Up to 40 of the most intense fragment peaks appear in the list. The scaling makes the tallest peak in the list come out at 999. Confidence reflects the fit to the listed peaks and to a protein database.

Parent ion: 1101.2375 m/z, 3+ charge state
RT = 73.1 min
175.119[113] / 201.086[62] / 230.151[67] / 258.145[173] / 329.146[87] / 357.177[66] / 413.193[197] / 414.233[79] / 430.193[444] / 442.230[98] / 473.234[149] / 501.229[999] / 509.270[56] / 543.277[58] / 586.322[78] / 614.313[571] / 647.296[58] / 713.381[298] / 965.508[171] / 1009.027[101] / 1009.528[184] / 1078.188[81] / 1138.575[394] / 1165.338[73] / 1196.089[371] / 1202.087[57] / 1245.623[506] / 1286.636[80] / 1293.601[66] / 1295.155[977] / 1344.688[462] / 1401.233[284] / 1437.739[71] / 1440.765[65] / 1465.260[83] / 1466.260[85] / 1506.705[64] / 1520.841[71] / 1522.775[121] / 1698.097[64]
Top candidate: (cam)-VTDGALVVVDC(cam)VSGVC(cam)VQTETVLRQAIAER (prob. 0.40); or something unlisted (prob. 0.60)
Precursor neutral mass: 3300.691 Da
Marked peaks: 175.119: y1; 201.086: AE internal; 230.151: a2; 258.145: b2; 357.177: DGAL internal; 430.193: b4; 473.234: a5; 501.229: b5; 586.322: a6; 614.313: b6; 713.381: b7; 965.508: y17²⁺; 1009.027: y18²⁺; 1009.528: y18²⁺ isotope; 1138.575: y20²⁺; 1196.089: y21²⁺; 1245.623: y22²⁺; 1286.636: y23-NH3²⁺; 1295.155: y23²⁺; 1344.688: y24²⁺; 1401.233: y25²⁺; 1465.260: y27²⁺; 1522.775: y28²⁺

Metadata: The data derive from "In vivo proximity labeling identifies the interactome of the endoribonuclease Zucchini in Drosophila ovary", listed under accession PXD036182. Species sampled: Drosophila melanogaster. Experimental condition: material: ovary; extract: streptavidin-enriched biotinylated peptides. Digested with trypsin. For these measurements the instrument was Orbitrap Eclipse and fragmentation was done by HCD.